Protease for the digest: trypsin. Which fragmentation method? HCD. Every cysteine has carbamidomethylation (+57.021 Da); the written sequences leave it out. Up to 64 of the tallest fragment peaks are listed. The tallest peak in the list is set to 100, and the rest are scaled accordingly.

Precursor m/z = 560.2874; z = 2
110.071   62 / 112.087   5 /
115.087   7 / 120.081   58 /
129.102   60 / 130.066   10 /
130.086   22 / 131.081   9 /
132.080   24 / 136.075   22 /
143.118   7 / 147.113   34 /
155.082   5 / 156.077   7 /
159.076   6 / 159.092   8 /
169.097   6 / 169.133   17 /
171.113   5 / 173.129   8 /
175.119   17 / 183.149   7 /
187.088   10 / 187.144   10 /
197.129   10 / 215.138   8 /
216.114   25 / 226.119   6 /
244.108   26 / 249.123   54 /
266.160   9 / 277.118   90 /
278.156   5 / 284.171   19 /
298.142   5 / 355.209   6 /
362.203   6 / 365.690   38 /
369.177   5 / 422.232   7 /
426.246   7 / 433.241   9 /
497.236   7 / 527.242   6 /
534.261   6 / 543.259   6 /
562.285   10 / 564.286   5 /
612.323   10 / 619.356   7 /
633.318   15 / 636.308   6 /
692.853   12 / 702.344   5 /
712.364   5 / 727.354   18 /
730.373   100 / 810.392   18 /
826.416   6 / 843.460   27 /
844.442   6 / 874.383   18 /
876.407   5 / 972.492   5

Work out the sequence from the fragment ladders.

The neutral mass calculated from the precursor m/z 560.2874 and charge 2+ is 1118.560 Da.

From a start of water plus a proton (19.018), the y ions read from the C-terminal end:
y1 147.113: +128.095 = K
y3 362.203: +215.090 = a mass that would fit N + T, or Q + S
y4 433.241: +71.038 = A
y5 562.285: +129.044 = E
y6 633.318: +71.033 = A
y7 730.373: +97.055 = P
y8 843.460: +113.087 = L/I
y9 972.492: +129.032 = E
Whole peptide (MH+) minus the last y ion: 147.08 = F

Sequence with mass gaps: FELPAEA<gap 215.090>K. L = Leu or Ile.

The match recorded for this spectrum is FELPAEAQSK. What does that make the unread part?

215.090 = QS (calculated 215.091)
Total: 1118.561 Da calculated, 1118.560 Da from the precursor.

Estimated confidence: firm, 99%
Fragment ions:
120.081 → immonium F
129.102 → y1-H2O
130.086 → y1-NH3
147.113 → y1
169.097 → internal-PA
249.123 → a2
277.118 → b2
298.142 → internal-PAE
362.203 → y3
365.690 → y7^2
369.177 → internal-PAEA
422.232 → y8^2
433.241 → y4
497.236 → internal-PAEAQ
562.285 → y5
633.318 → y6
712.364 → y7-H2O
730.373 → y7
843.460 → y8
972.492 → y9